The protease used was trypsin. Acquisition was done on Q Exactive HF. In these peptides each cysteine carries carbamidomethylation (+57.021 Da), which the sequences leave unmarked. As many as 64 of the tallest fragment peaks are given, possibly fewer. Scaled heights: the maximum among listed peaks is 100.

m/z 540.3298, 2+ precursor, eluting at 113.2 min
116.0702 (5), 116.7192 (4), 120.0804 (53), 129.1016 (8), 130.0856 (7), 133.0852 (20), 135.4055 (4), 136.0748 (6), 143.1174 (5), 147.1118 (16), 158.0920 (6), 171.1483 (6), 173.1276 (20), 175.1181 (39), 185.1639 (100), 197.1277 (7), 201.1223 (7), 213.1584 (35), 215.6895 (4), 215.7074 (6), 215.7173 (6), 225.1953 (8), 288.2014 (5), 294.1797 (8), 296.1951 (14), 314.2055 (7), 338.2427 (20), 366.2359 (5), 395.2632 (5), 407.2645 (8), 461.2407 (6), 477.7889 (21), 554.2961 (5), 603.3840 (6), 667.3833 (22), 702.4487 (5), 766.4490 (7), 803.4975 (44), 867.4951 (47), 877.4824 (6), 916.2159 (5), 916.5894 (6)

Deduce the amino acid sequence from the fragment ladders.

Given a precursor m/z of 540.3298 and a charge of 2+, the neutral mass equals 1078.645 Da.

In the y series, reading runs from the C-terminus and begins at water plus a proton (19.018):
y1 147.1118: +128.0940 = K
y2 294.1797: +147.0679 = F
y3 407.2645: +113.0848 = L/I
y4 554.2961: +147.0316 = M(+15.99)
y5 667.3833: +113.0872 = L/I
y6 766.4490: +99.0657 = V
y7 867.4951: +101.0461 = T
Subtracting the last y ion from MH+: 212.16 = a gap, perhaps L/I + V

Starting from a proton (1.007), the b series reads from the N-terminus:
b2 213.1584: +212.1511 = a gap, perhaps L/I + V
b3 314.2055: +101.0471 = T

Sequence with mass gaps: [212.1511]TVLM[Oxidation]LFK. Leu and Ile weigh the same, so both are written L.

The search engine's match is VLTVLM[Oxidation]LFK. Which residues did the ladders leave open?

The gap of 212.1511 is VL, calculated 212.152.
Its calculated mass is 1078.646 Da, and the precursor gives 1078.645.

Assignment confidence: 0.99
Assigned peaks:
| m/z | ion |
|---|---|
| 147.11 | y_1 |
| 294.18 | y_2 |
| 407.26 | y_3 |
| 554.30 | y_4 |
| 667.38 | y_5 |
| 766.45 | y_6 |
| 867.50 | y_7 |
| 213.16 | b_2 |
| 314.21 | b_3 |
| 129.10 | y_1-H2O |
| 130.09 | y_1-NH3 |
| 603.38 | y_5-CH4SO |
| 702.45 | y_6-CH4SO |
| 803.50 | y_7-CH4SO |
| 296.20 | b_3-H2O |
| 395.26 | b_4-H2O |
| 185.16 | a_2 |
| 173.13 | int. TV-CO |
| 201.12 | int. TV |
| 461.24 | int. TVLM[Oxidation] |
| 120.08 | immonium F |